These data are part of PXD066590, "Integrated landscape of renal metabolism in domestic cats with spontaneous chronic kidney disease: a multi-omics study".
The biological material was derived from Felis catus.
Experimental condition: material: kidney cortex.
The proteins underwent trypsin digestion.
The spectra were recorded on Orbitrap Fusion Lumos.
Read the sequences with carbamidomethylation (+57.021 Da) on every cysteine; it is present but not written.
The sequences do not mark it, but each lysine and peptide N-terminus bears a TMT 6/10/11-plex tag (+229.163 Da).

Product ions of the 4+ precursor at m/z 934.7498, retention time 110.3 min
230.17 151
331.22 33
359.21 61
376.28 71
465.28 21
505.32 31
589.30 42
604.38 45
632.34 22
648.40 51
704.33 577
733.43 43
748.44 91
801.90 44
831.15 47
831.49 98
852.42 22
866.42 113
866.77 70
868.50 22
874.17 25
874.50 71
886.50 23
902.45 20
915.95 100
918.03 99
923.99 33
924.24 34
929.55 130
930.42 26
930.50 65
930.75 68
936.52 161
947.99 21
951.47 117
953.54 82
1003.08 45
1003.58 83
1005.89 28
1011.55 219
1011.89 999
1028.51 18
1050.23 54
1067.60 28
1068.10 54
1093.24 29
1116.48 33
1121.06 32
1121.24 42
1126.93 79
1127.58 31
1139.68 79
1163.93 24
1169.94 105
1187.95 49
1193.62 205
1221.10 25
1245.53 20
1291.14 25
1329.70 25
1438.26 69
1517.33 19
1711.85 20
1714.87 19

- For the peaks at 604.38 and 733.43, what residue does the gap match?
  Gap of 129.05 observed, consistent with residue mass 129.04 for glutamate (E).

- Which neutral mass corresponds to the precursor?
  3734.970 Da, which is the difference m/z − 1.00728 multiplied by 4.

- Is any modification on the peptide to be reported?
  No, there is none to report.

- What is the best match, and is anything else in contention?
  ETEDPEGEEKEVAPLEAERPLPVEVEK
Probability: 99%

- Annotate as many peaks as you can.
  704.33: b4, 1011.55: y23+++, 230.17: whole tag, 929.55: y6, 951.47: b13++, 866.42: b11++, 915.95: b12++, 918.03: y14++, 831.49: y18+++ isotope, 748.44: y11++, 1003.58: y16++ isotope, 953.54: y15++, 1139.68: y8, 376.28: y1, 874.50: y19+++ isotope, 359.21: b1, 1068.10: y17++ isotope, 648.40: y9++, 831.15: y18+++, 604.38: y3, 1003.08: y16++, 801.90: b10++, 733.43: y4, 589.30: b3, 1116.48: b8, 331.22: a1, 1121.06: b16++, 505.32: y2, 1067.60: y17++, 930.42: b6, 874.17: y19+++, 1221.10: b18++, 465.28: y6++, 1245.53: b9

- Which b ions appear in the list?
  b1, b3, b4, b6, b8, b9, b10, b11, b12, b13, b16 and b18.